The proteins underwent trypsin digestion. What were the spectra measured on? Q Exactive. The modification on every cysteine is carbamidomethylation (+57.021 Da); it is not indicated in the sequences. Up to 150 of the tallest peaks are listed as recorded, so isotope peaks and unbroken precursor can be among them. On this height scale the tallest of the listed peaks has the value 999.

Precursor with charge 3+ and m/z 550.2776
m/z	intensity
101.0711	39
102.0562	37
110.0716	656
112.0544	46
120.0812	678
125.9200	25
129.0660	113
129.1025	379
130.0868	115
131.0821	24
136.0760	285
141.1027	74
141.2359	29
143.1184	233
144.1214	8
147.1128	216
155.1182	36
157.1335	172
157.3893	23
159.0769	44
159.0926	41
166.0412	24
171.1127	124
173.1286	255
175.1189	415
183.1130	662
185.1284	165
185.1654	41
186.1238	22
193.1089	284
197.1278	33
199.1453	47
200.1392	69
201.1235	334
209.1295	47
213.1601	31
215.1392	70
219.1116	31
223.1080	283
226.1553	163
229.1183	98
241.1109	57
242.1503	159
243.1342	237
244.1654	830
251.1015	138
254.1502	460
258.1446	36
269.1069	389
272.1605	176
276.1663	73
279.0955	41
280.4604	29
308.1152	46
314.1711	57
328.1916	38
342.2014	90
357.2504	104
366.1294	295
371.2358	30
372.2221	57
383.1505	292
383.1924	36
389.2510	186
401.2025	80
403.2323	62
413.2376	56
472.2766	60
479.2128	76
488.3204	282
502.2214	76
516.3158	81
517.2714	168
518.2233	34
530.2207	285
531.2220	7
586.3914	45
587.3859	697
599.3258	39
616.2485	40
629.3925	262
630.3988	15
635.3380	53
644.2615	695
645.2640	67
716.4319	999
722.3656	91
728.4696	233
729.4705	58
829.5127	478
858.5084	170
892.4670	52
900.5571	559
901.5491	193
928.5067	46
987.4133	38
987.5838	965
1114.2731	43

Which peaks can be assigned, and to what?
ion	m/z
y(1)	147.11
y(2)	244.17
y(3)	357.25
y(4)	472.28
y(5)	635.34
y(6)	722.37
y(8)	892.47
b(2)	269.11
b(4)	383.15
b(5)	530.22
b(6)	644.26
y(1)-H2O	129.10
y(1)-NH3	130.09
y(2)-H2O	226.16
b(3)-H2O	308.12
a(2)	241.11
a(5)	502.22
internal-GLS	258.14
internal-SYD	366.13
internal-LSYD	479.21
imm(H)	110.07
imm(F)	120.08
imm(Y)	136.08
b(5) isotope	531.22
b(6) isotope	645.26

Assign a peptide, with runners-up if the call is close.
  HMGGFNIGLSYDLPK [confident]
Apparently also in the isolation window: ISALEVVLTR, 2+, precursor 550.84. Ions: y(1) 175.12, b(2) 201.12, b(3) 272.16, y(2) 276.17, y(3) 389.25, y(4) 488.32, y(5) 587.39, y(6) 716.43, y(7) 829.51, y(8) 900.56, y(9) 987.58